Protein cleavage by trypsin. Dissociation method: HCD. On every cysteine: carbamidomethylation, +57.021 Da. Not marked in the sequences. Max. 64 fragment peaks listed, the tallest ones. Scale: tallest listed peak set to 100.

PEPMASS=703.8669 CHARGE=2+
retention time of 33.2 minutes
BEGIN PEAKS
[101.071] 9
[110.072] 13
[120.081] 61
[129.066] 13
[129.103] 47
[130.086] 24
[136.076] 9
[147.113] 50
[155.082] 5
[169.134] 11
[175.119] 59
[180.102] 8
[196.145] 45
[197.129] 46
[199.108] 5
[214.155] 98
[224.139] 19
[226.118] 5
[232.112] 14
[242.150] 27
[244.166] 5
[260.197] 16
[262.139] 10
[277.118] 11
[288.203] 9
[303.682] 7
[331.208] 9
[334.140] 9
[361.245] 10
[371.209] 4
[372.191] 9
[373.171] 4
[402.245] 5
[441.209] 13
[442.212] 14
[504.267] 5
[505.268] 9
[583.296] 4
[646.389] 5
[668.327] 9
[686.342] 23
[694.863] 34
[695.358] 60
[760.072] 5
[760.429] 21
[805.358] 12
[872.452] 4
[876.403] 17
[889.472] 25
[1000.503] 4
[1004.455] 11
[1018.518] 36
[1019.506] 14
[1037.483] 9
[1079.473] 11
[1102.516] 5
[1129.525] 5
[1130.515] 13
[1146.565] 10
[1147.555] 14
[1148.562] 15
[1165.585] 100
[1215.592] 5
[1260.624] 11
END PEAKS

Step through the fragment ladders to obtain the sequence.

Precursor neutral mass is 1405.719 Da (m/z 703.8669, charge state 2+).

y ladder, starting at 19.018 for water plus a proton, read from the C-terminus:
y1 147.113: +128.095 = K
y2 260.197: +113.084 = L/I
y3 361.245: +101.048 = T
y5 646.389: +285.144 = a gap that may be E + R, or V + W (this step gives no order)
y6 760.429: +114.040 = N
y7 889.472: +129.043 = E
y8 1018.518: +129.046 = E
y9 1165.585: +147.067 = F
How far from the last y ion to MH+? 241.14 = a gap that may be L/I + Q (this step gives no order)

b ladder, starting at 1.007 for a proton, read from the N-terminus:
b2 242.150: +241.143 = a gap that may be L/I + Q (this step gives no order)
b(n) 1260.624: +1018.474 = a gap (residues unknown)
Subtracting water and the last b ion from MH+: 128.09 = K

From these steps alone: [241.143 Da]FEEN[285.144 Da]TLK. L stands for leucine or isoleucine, which have the same mass.

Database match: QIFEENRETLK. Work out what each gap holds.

- QI: calculated 241.143, observed 241.143
- RE: calculated 285.144, observed 285.144
Calculated mass 1405.720 Da; observed 1405.719 Da.

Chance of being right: 0.99
Explained peaks:
1165.585,y9
214.155,a2
120.081,imm F
695.358,prec-NH3²⁺
147.113,y1
129.103,y1-H2O
1018.518,y8
694.863,prec-H2O²⁺
242.150,b2
889.472,y7
130.086,y1-NH3
760.429,y6
224.139,b2-H2O
260.197,y2
1148.562,y9-NH3
1130.515,b9-NH3
277.118,int(FE)
1260.624,b10
361.245,y3
101.071,a1
372.191,b3-NH3
646.389,y5
1129.525,b9-H2O
1000.503,y8-H2O
583.296,y9²⁺
872.452,y7-NH3
371.209,b3-H2O